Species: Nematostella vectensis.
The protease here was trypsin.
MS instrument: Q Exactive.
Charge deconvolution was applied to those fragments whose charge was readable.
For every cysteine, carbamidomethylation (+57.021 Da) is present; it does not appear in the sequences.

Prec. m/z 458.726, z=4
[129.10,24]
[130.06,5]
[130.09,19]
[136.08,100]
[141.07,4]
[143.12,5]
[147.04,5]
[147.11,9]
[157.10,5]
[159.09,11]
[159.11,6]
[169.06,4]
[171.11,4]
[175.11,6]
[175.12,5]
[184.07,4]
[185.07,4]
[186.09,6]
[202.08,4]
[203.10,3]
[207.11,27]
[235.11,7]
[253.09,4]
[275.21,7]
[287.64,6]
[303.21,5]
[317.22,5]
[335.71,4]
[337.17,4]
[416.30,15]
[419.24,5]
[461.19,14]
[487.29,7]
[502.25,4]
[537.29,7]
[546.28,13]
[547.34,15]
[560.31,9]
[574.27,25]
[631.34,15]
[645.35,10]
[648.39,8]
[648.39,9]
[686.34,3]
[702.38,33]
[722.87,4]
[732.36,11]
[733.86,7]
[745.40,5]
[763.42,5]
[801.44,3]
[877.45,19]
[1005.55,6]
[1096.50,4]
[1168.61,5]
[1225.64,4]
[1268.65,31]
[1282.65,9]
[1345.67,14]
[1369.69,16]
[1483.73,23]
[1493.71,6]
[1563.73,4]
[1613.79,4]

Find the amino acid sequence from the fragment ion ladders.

The precursor at m/z 458.726, charge 4+, has a neutral mass of 1830.875 Da.

The y ions, taken from the C-terminus, build up from water plus a proton (19.018):
y1 147.11: +128.09 = K
y2 303.21: +156.10 = R
y3 416.30: +113.09 = L/I
y4 547.34: +131.04 = M
y5 648.39: +101.05 = T
y6 763.42: +115.03 = D
y7 877.45: +114.03 = N
y8 1005.55: +128.10 = K
y9 1168.61: +163.06 = Y
y10 1282.65: +114.04 = N
y11 1369.69: +87.04 = S
y12 1483.73: +114.04 = N
Mass difference, last y ion to MH+: 348.15 = an unresolved gap

Putting the steps together: [gap 348.15]NSNYKNDTMLRK. This is not a full sequence. I and L are not distinguished.

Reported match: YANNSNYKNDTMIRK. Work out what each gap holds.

348.15 Da is YAN, whose residues add up to 348.143.
The peptide's calculated mass is 1830.868 Da.

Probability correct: 0.99
Peak labels: y1-H2O (129.10), y1-NH3 (130.09), Y immonium (136.08), y1 (147.11), internal NS-H2O (184.07), internal AN (186.09), internal NS (202.08), a2 (207.11), b2 (235.11), y2 (303.21), y3 (416.30), y4 (547.34), y5 (648.39), y12-NH3^2 (733.86), y6-H2O (745.40), y6 (763.42), y7 (877.45), y8 (1005.55), y9 (1168.61), y10 (1282.65), y11 (1369.69), y12 (1483.73)